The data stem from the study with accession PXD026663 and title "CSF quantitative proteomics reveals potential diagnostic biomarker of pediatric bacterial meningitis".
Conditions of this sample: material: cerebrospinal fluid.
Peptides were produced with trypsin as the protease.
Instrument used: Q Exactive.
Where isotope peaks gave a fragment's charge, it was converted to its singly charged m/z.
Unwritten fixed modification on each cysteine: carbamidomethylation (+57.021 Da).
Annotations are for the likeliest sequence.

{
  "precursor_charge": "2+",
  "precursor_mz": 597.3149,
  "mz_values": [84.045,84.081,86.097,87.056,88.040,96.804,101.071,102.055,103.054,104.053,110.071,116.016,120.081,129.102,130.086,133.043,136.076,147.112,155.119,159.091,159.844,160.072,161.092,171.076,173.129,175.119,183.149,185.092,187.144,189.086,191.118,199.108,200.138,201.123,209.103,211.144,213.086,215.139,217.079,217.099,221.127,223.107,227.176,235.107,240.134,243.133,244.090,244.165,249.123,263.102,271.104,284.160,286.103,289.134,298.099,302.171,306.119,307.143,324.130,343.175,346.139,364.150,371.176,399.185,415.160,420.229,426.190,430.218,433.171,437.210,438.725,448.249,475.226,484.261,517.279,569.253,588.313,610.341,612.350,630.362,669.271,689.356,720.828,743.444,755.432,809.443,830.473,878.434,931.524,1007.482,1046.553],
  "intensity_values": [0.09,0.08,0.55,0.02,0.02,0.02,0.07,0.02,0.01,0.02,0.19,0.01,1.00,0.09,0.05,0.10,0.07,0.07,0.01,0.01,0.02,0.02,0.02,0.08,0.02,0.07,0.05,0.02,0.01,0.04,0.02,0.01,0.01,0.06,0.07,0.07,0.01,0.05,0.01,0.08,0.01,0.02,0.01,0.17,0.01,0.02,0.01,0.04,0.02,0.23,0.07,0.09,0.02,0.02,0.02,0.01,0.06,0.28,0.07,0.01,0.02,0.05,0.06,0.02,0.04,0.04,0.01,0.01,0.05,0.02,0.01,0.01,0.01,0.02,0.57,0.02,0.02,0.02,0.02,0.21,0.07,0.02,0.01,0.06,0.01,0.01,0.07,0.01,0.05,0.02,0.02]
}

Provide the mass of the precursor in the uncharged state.
Applying (m/z − 1.00728) × 2 yields 1192.615 Da.

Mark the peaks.
147.112,y1 +K
307.143,y2 +C
420.229,y3 +I
517.279,y4 +P
630.362,y5 +L
743.444,y6 +I
830.473,y7 +S
931.524,y8 +T
1046.553,y9 +D
263.102,b2 +FD
364.150,b3 +T
129.102,y1-H2O
130.086,y1-NH3
289.134,y2-H2O
346.139,b3-H2O
433.171,b4-H2O
235.107,a2
588.313,precursor-H2O(2+)
161.092,internal TS-CO
171.076,internal TS-H2O
173.129,internal SI-CO
183.149,internal LP-CO
189.086,internal TS
201.123,internal SI
211.144,internal LP
217.079,internal DT
227.176,internal IL
284.160,internal TSI-H2O
302.171,internal TSI
371.176,internal PIC
484.261,internal LPIC
84.081,imm. K-NH3
86.097,imm. L/I
88.040,imm. D
120.081,imm. F
133.043,imm. C(cam)

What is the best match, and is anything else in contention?
1) FDTSILPICK - 99%

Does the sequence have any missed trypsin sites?
There are none.

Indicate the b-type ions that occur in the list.
b2 and b3.

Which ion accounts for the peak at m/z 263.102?
The peak at m/z 263.102 is assigned to b2, which represents the first 2 residues (FD), charge 1+.

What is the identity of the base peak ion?
m/z 120.081 is imm. F: the immonium ion of phenylalanine.